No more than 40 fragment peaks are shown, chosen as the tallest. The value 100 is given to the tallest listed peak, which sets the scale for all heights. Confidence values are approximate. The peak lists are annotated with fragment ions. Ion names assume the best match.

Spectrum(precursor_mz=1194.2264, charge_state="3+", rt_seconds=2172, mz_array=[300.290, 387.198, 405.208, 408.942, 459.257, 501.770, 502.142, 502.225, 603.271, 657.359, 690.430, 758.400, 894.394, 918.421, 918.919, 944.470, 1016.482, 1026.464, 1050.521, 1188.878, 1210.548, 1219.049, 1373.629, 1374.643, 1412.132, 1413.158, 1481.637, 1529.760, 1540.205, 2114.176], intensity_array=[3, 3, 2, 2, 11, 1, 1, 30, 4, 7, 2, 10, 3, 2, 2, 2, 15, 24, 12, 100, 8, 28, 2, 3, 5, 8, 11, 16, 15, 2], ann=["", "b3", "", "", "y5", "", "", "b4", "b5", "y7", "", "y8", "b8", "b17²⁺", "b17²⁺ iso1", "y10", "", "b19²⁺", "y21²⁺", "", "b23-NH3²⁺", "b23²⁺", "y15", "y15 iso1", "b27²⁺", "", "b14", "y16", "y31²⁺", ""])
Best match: TERDTPGHGSGWAETPRTDRGGDSIGETPTPGASK
Certainty: fairly high, 90%
Formula: C147H230N48O57 | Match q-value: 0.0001 | Protein match: Splicing factor 3B subunit 1 (Sf3b1, Q99NB9) | Precursor neutral mass: 3579.657 Da | Order not shown by the fragments: T1-R3, P6-H8, G9-E14, T15-R17, T18-D19, G21-D23, S24-I25, G26-E27, P29-T30, P31-K35

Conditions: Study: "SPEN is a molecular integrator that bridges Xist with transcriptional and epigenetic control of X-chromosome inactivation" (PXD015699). Sample: Mus musculus. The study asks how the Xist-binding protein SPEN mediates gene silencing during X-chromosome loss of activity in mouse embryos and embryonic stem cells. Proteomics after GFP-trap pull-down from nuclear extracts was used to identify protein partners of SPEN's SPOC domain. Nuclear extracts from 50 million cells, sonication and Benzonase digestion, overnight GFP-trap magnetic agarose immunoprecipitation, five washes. Sample conditions: material: nuclear extract; extract: GFP-trap immunoprecipitate. The protease here was trypsin. Acquired on Q Exactive HF-X with HCD.